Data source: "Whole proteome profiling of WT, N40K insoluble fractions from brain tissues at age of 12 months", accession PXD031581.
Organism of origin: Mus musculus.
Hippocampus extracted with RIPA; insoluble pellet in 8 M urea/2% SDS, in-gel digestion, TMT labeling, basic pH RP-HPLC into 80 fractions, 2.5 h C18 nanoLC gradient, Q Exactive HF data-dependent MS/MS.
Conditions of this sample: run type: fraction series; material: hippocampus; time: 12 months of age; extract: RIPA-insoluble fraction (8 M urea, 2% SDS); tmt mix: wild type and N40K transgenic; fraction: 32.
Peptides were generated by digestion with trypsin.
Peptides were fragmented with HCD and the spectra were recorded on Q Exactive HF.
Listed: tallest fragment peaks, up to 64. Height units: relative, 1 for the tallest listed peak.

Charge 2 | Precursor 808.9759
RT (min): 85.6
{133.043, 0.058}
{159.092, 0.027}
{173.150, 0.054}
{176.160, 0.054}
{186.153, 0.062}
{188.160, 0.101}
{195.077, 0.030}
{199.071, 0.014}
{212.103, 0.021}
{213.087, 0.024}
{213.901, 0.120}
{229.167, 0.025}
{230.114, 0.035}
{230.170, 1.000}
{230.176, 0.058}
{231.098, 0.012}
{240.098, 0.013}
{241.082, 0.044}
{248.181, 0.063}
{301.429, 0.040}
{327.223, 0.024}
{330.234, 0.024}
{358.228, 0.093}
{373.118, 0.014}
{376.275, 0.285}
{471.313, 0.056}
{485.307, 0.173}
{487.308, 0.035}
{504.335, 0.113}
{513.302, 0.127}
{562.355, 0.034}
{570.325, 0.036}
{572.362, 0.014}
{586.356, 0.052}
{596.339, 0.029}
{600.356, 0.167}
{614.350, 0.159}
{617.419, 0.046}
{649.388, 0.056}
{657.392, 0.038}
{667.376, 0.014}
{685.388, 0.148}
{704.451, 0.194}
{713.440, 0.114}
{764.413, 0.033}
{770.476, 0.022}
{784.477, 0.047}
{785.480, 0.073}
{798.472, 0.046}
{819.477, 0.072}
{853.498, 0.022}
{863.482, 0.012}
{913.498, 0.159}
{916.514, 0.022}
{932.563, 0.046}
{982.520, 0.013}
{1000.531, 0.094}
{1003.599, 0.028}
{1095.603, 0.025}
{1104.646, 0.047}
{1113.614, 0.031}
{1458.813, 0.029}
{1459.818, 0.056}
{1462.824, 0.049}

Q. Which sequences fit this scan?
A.
  [TMT6plex]-PWTALDSLQK[TMT6plex] | confident, 99%

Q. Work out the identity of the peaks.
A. y1 (376.275) | y2 (504.335) | y3 (617.419) | y4 (704.451) | y5 (819.477) | y6 (932.563) | y7 (1003.599) | y8 (1104.646) | b1 (327.223) | b2 (513.302) | b3 (614.350) | b4 (685.388) | b5 (798.472) | b6 (913.498) | b7 (1000.531) | b8 (1113.614) | y2-NH3 (487.308) | b3-H2O (596.339) | b4-H2O (667.376) | b7-H2O (982.520) | b8-H2O (1095.603) | a2 (485.307) | a3 (586.356) | a4 (657.392) | a5 (770.476) | imm(W) (159.092) | whole tag (230.170)

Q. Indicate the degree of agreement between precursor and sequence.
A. The mass error is +2.0 ppm, as the calculated m/z is 808.9742.

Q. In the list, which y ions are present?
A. y1, y2, y3, y4, y5, y6, y7 and y8.

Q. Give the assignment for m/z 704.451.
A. The ion y4 accounts for m/z 704.451: the last 4 residues (SLQK), charge 1+.

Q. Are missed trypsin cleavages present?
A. No.